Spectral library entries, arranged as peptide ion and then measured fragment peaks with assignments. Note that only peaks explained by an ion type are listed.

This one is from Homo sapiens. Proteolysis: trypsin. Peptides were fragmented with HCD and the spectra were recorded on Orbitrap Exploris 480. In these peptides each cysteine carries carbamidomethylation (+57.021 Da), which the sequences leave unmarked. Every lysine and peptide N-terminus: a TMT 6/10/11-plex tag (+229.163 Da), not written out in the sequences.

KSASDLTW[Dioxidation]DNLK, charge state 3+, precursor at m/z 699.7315
230.1697 : 721 "cleaved tag" | 294.2181 : 81 "b1^2" | 359.2555 : 54 "y1-NH3" | 376.2748 : 529 "y1" | 474.2802 : 999 "b5^2"
489.3605 : 125 "y2" | 530.8224 : 184 "b6^2" | 572.3459 : 63 "b7-H2O^2" | 581.3545 : 83 "b7^2" | 587.4313 : 68 "b1"
603.4031 : 263 "y3" | 681.3730 : 46 "b8-H2O^2" | 690.3917 : 47 "b8^2" | 694.0625 : 76 "precursor-NH3^3" | 701.4151 : 284 "y4-NH3"
718.4376 : 139 "y4" | 747.8992 : 187 "b9^2" | 804.9119 : 45 "b10^2" | 919.4799 : 99 "y5-NH3" | 936.4987 : 107 "y5"
947.5537 : 185 "b5" | 1037.5586 : 91 "y6" | 1150.6333 : 69 "y7"
Conf.: probable

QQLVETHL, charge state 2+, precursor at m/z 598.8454
110.0712 : 999 "imm. H" | 185.1649 : 68 "internal-LV-CO" | 201.1230 : 19 "internal-VE-CO" | 211.1197 : 31 "internal-TH-CO" | 213.1590 : 23 "internal-LV"
229.1193 : 15 "internal-VE" | 230.1702 : 196 "cleaved tag" | 239.1134 : 96 "internal-TH" | 251.1506 : 55 "y2-H2O" | 269.1606 : 233 "y2"
330.2322 : 29 "a1" | 358.2285 : 104 "b1" | 370.2083 : 44 "y3" | 458.2908 : 28 "a2" | 481.2390 : 14 "y4-H2O"
486.2872 : 277 "b2" | 533.2982 : 14 "b7^2" | 571.3770 : 75 "a3" | 670.4460 : 42 "a4" | 698.4391 : 276 "b4"
799.4888 : 68 "a5" | 827.4813 : 377 "b5" | 900.5328 : 62 "a6" | 910.5211 : 95 "b6-H2O" | 928.5297 : 182 "b6"
Conf.: secure

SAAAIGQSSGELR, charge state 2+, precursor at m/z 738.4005
175.1189 : 916 "y1" | 230.1702 : 999 "cleaved tag" | 288.2021 : 315 "y2" | 317.1992 : 239 "b1" | 388.2394 : 298 "b2"
459.2764 : 219 "b3" | 530.3129 : 550 "b4" | 643.4030 : 276 "b5" | 700.4146 : 149 "b6" | 729.3938 : 358 "precursor-H2O^2"
729.8815 : 796 "precursor-NH3^2" | 828.4709 : 190 "b7" | 833.4016 : 214 "y8" | 1017.5259 : 230 "y10" | 1088.5656 : 327 "y11"
1159.6122 : 246 "y12" | 1188.5930 : 188 "b11"
Conf.: probable

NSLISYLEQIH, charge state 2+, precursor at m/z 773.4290
110.0712 : 702 "imm. H" | 136.0758 : 415 "imm. Y" | 156.0767 : 999 "y1" | 201.1238 : 55 "internal-SL" | 230.1699 : 639 "cleaved tag"
242.1492 : 48 "internal-QI" | 258.1077 : 75 "internal-EQ" | 269.1616 : 166 "y2" | 344.2116 : 70 "b1" | 431.2434 : 136 "b2"
544.3278 : 323 "b3" | 657.4103 : 253 "b4" | 726.4375 : 148 "b5-H2O" | 727.4294 : 165 "b5-NH3" | 744.4475 : 316 "b5"
889.5005 : 72 "b6-H2O" | 890.4880 : 129 "b6-NH3" | 907.4969 : 265 "b6" | 1020.6048 : 72 "b7" | 1149.6213 : 100 "b8"
Conf.: secure

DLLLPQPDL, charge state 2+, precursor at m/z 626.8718
185.0916 : 218 "internal-PD-CO" | 213.0872 : 283 "internal-PD" | 226.1196 : 265 "internal-PQ" | 230.1700 : 287 "cleaved tag" | 247.1283 : 97 "y2"
344.1818 : 264 "y3" | 345.1965 : 201 "b1" | 458.2828 : 386 "b2" | 571.3670 : 999 "b3" | 656.4500 : 121 "a4"
684.4464 : 833 "b4"
Conf.: secure